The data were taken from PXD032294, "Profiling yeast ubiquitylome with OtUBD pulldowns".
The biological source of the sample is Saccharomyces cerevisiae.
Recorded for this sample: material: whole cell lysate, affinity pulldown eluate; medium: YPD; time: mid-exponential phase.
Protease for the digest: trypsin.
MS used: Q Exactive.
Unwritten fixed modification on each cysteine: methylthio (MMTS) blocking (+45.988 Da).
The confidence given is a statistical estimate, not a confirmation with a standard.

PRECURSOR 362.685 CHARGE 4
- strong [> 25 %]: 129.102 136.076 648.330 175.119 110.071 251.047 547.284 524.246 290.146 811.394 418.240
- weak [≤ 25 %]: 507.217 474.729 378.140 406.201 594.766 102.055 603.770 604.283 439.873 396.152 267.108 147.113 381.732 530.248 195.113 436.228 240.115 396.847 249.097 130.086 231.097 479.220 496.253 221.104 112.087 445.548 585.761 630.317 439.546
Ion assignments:
175.119 y1 +R
290.146 y2 +D
418.240 y3 +K
547.284 y4 +E
648.330 y5 +T
811.394 y6 +Y
406.201 y6++
474.729 y7++ +H
603.770 y9++ +EE
445.548 y10+++ +K
630.317 y5-H2O
594.766 y9-H2O++
231.097 internal TE
249.097 internal EH-H2O
267.108 internal EH
378.140 internal EEH-H2O
396.152 internal EEH
524.246 internal KEEH
102.055 immonium E
110.071 immonium H
112.087 immonium R-NH3
136.076 immonium Y
Match: IKEEHYTEKDR (confident)
Chemical formula: C62H98N18O22
Bonds covered: 9 of 10
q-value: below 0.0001
Protein: U3 small nucleolar RNA-associated protein 8 (UTP8, P53276)
Organism: Saccharomyces cerevisiae
Measured neutral mass: 1446.711 Da
Stretches of unproven order: none